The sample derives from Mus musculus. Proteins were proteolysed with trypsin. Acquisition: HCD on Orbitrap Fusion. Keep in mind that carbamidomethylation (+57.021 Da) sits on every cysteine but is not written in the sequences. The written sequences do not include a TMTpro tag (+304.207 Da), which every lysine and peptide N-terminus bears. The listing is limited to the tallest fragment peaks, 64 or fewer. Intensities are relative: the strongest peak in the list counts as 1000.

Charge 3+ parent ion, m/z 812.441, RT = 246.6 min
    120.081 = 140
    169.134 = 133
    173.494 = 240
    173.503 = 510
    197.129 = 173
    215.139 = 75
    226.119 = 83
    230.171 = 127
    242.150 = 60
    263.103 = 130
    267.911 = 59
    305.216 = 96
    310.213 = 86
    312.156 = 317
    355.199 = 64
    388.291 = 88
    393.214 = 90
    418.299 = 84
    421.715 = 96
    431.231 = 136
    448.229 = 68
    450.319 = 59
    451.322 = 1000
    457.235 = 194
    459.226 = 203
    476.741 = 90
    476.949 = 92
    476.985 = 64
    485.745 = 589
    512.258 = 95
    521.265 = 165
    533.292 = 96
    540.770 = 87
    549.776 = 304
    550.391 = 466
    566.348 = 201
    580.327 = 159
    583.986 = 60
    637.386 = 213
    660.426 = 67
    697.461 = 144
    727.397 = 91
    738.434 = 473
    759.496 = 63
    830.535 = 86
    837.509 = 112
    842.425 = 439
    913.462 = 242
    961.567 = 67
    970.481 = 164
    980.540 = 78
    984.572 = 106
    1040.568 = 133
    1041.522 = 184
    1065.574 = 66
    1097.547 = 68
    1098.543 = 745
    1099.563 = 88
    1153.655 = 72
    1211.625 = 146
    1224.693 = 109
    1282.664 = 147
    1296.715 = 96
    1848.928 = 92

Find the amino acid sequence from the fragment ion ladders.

The neutral mass of the precursor (m/z 812.441, 3+) is 2434.301 Da.

y fragments, read from the C-terminus, starting with one water and one proton (19.018):
y1 451.322: +432.304 = K(+304.21)
y2 550.391: +99.069 = V
y3 697.461: +147.070 = F
y? 1040.568: +343.107 = a gap that this step does not resolve
y? 1153.655: +113.087 = L/I
y? 1224.693: +71.038 = A
Beyond the last y ion, up to the whole peptide (MH+): 1210.62 = a gap that this step does not resolve

We read the b series from the N-terminus, starting from a proton (1.007):
b? 580.327: +579.320 = tentatively F + Q, or M(+15.99) + Q, after taking off the terminal +304.21, order unknown
b? 727.397: +147.070 = F
b? 842.425: +115.028 = D
b? 913.462: +71.037 = A
b? 970.481: +57.019 = G
b? 1041.522: +71.041 = A
b? 1098.543: +57.021 = G
b? 1211.625: +113.082 = L/I
b? 1282.664: +71.039 = A

Reading, N- to C-terminus: {579.320}FDAGAGLAL{343.107}FVK (unresolved stretches are given as masses). L = Leu or Ile.

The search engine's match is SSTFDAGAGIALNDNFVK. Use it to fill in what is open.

(+304.21)-SST accounts for the 579.320 gap (calc. 579.319).
NDN accounts for the 343.107 gap (calc. 343.113).
Peptide mass: 2434.299 Da (calculated).

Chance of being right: 99%
What each peak is: 451.32 (y1), 1098.54 (b9), 550.39 (y2), 842.43 (b5), 913.46 (b6), 1041.52 (b8), 970.48 (b7), 580.33 (b3), 1282.66 (b11), 1211.63 (b10), 697.46 (y3), 120.08 (imm F), 1040.57 (y6), 1224.69 (y8), 305.22 (tag ion), 727.40 (b4), 1153.66 (y7), 242.15 (int AGI)